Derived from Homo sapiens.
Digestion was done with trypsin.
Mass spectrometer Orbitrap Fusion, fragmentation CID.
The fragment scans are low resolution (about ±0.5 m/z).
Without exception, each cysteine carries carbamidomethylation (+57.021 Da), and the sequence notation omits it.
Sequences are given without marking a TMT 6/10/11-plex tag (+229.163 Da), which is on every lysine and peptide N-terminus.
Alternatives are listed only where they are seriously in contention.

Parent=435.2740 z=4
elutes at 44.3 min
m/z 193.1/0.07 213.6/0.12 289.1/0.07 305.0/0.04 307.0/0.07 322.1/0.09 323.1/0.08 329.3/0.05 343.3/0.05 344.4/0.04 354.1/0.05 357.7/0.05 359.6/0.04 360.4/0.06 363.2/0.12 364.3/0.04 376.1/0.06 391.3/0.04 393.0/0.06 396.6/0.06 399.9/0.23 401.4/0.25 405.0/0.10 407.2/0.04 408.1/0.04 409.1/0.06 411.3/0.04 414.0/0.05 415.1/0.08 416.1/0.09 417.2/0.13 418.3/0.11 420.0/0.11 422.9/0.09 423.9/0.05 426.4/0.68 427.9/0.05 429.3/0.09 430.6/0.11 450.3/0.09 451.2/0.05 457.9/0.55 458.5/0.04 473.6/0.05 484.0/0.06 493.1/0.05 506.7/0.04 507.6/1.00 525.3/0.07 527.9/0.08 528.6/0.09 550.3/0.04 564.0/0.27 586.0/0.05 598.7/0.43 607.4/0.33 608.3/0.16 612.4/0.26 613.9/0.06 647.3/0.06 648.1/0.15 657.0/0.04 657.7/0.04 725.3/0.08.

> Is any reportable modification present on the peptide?
Modifications to report: none.

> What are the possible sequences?
1) VKDLVLSVHNR	secure

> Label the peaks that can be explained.
213.6  y_3++
289.1  y_2+
329.3  b_1+
363.2  y_6++
401.4  b_3++
426.4  y_3+
457.9  b_4++
507.6  b_5++
525.3  y_4+
564.0  b_6++
598.7  b_7-H2O++
607.4  b_7++
612.4  y_5+
648.1  b_8-H2O++

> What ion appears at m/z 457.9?
The ion b_4++ gives the peak at m/z 457.9; it corresponds to the first 4 residues (VKDL), charge 2+.

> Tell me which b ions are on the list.
b1, b3, b4, b5, b6 and b7.

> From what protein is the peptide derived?
Spliceosome associated factor 3, U4/U6 recycling protein (SART3, Q15020), residues 360 to 370.

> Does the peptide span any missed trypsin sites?
The enzyme failed to cut after K2, giving a count of 1.